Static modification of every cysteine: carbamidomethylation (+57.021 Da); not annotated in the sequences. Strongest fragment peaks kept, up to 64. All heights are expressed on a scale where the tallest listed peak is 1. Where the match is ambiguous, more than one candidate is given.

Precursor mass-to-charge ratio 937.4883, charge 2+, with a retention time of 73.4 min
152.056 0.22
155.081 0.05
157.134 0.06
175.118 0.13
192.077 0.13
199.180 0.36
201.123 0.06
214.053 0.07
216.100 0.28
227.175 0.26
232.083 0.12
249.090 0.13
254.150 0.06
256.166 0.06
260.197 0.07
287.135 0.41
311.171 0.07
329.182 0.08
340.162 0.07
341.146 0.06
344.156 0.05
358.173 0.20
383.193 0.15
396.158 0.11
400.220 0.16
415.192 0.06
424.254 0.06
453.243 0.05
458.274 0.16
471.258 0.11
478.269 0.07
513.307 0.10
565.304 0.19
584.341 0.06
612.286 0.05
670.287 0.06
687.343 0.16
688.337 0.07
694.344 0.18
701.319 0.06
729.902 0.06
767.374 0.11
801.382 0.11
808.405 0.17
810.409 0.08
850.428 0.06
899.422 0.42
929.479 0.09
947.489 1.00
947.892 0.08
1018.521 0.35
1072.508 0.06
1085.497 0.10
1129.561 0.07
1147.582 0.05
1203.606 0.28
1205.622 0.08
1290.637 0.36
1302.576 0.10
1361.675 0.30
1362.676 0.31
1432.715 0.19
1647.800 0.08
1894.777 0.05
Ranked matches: {"IISQAASGQAPGVESSMLK": 0.99}
Elemental formula: C79H136N22O28S; Share of listed intensity explained: 64%; Bonds covered: 12 of 18; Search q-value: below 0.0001; Protein match: Acyl-CoA dehydrogenase family protein (SPO0774, Q5LVC8); Location: 302-320; Protein's organism: Ruegeria pomeroyi; Measured neutral mass: 1872.962 Da
Peak annotations: 155.081 is int PG, 199.180 is a2, 201.123 is int IS, 216.100 is int SQ, 227.175 is b2, 254.150 is int PGV, 260.197 is y2, 287.135 is int SQA, 311.171 is int ISQ-H2O, 329.182 is int ISQ, 344.156 is int ASGQ, 358.173 is int SQAA, 383.193 is int PGVE, 400.220 is int ISQA, 424.254 is b4-H2O, 478.269 is y4, 513.307 is b5, 565.304 is y5, 584.341 is b6, 694.344 is y6, 850.428 is y8, 929.479 is y9-H2O, 947.489 is y9, 1018.521 is y10, 1129.561 is y11-NH3, 1203.606 is y12, 1290.637 is y13, 1361.675 is y14, 1362.676 is y14 13C, 1432.715 is y15, 1647.800 is y17

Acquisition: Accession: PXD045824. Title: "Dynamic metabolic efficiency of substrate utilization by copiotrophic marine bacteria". The study covers Alteromonas macleodii and Ruegeria pomeroyi DSS-3. Proteins were cut into peptides with trypsin. The measurements were made on Orbitrap Fusion.